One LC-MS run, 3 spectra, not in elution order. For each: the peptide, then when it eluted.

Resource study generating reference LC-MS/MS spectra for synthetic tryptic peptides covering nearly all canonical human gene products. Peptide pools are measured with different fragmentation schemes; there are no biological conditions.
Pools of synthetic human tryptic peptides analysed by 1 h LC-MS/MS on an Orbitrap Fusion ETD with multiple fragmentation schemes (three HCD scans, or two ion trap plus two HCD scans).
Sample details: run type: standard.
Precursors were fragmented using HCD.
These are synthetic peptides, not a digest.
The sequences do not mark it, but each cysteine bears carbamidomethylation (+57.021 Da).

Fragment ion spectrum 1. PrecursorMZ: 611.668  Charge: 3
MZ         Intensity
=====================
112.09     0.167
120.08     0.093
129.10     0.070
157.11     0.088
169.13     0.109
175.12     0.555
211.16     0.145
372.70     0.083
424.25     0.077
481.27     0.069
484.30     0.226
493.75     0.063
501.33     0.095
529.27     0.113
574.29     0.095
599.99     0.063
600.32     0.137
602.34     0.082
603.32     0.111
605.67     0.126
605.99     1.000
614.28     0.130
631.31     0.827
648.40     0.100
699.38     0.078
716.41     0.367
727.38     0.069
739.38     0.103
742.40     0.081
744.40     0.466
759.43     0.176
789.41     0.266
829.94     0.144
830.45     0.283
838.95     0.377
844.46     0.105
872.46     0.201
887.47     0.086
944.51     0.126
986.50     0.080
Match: RVSSSGGLQNAQFGIRR
Assignment confidence: 0.99
Matched peaks: 112.09 -> immonium R-NH3, 120.08 -> b2-NH3++, 157.11 -> y1-H2O, 175.12 -> y1, 372.70 -> b8++, 424.25 -> y7++, 481.27 -> y8++, 484.30 -> y4-NH3, 493.75 -> b10++, 501.33 -> y4, 529.27 -> b11++, 574.29 -> b6, 605.67 -> prec-H2O+++, 605.99 -> prec-NH3+++, 614.28 -> b7-NH3, 648.40 -> y5, 716.41 -> a8, 727.38 -> b8-NH3, 744.40 -> b8, 759.43 -> y6-NH3, 789.41 -> y15++, 829.94 -> b16++, 830.45 -> b16++ isotope, 838.95 -> y16++, 872.46 -> b9, 944.51 -> y8-NH3, 986.50 -> b10
Elution time: 24.7 minutes

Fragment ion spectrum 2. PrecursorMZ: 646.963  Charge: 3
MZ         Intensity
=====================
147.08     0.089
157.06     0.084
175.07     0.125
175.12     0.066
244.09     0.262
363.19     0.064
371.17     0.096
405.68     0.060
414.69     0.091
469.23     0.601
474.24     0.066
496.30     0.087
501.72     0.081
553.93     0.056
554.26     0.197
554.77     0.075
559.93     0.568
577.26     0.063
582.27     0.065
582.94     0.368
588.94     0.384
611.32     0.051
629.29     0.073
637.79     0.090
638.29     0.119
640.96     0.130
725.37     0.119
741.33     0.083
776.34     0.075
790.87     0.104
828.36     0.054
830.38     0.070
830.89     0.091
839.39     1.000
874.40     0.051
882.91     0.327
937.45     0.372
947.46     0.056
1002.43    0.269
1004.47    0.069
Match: SSSPCRTPEPDNDAHLR
Assignment confidence: 0.99
Matched peaks: 147.08 -> a2, 157.06 -> b2-H2O, 175.07 -> b2, 175.12 -> y1, 244.09 -> b3-H2O, 363.19 -> y6++, 469.23 -> y8++, 496.30 -> y4, 501.72 -> b9++, 559.93 -> y14+++, 582.27 -> y10++, 588.94 -> y15+++, 611.32 -> y5, 640.96 -> prec-H2O+++, 725.37 -> y6, 741.33 -> internal-PCRTPE, 776.34 -> b7, 790.87 -> y13++, 830.38 -> y14-H2O++, 830.89 -> y14-NH3++, 839.39 -> y14++, 874.40 -> y15-NH3++, 882.91 -> y15++, 937.45 -> y8, 1002.43 -> b9
Elution time: 17.0 minutes

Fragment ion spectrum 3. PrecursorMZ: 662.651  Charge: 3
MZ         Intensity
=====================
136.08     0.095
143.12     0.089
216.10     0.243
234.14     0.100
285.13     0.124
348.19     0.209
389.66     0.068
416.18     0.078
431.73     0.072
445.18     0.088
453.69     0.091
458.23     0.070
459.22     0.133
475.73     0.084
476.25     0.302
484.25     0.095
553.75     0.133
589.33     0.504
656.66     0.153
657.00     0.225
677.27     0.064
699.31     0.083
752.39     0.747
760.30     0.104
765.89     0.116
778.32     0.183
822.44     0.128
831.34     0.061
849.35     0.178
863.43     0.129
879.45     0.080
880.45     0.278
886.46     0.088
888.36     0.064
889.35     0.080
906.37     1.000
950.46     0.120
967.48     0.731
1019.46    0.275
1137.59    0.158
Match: FHYDNTAGISQYLQNSK
Assignment confidence: 0.99
Matched peaks: 136.08 -> immonium Y, 216.10 -> internal-NT, 234.14 -> y2, 285.13 -> b2, 348.19 -> y3, 389.66 -> b6++, 416.18 -> b7-H2O++, 431.73 -> y7-H2O++, 445.18 -> b8-NH3++, 453.69 -> b8++, 458.23 -> y4-H2O, 459.22 -> y4-NH3, 475.73 -> y8-NH3++, 476.25 -> y4, 484.25 -> y8++, 553.75 -> b10++, 589.33 -> y5, 677.27 -> b5, 699.31 -> b12++, 752.39 -> y6, 760.30 -> b6-H2O, 778.32 -> b6, 831.34 -> b7-H2O, 849.35 -> b7, 863.43 -> y7-NH3, 880.45 -> y7, 888.36 -> b8-H2O, 889.35 -> b8-NH3, 906.37 -> b8, 950.46 -> y8-NH3, 967.48 -> y8, 1019.46 -> b9, 1137.59 -> y10
Elution time: 35.7 minutes